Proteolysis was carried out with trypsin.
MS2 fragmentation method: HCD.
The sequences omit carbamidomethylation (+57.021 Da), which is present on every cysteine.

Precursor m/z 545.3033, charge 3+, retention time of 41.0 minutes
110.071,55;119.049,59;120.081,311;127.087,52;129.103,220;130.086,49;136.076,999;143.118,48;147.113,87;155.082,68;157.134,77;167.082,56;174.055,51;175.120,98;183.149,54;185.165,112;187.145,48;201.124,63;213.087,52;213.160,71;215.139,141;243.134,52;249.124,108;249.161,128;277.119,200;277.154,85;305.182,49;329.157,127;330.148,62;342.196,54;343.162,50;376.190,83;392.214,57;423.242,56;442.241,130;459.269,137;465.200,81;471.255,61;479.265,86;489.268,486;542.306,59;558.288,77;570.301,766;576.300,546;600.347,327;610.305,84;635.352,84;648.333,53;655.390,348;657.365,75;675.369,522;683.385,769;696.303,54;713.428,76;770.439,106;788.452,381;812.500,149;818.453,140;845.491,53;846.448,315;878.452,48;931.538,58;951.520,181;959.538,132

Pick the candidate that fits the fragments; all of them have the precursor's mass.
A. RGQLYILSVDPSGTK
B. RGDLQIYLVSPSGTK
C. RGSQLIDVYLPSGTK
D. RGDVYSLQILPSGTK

Choose B, RGDLQIYLVSPSGTK.

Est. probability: 99%
Peak labels:
- 136.08: imm Y
- 683.39: b6
- 570.30: b5
- 576.30: y6
- 675.37: y7
- 489.27: y5
- 788.45: y8
- 655.39: a6
- 846.45: b7
- 129.10: y1-H2O
- 951.52: y9
- 818.45: a7
- 959.54: b8
- 442.24: b4
- 249.16: IY-CO internal
- 329.16: b3
- 185.17: LV-CO internal
- 770.44: y8-H2O
- 147.11: y1
- 277.15: IY internal
- 558.29: y6-H2O
- 213.16: LV internal
- 471.26: y5-H2O
- 542.31: a5
- 931.54: a8
- 392.21: y4
- 342.20: b6++
- 343.16: PSGT internal
- 305.18: y3
- 130.09: y1-NH3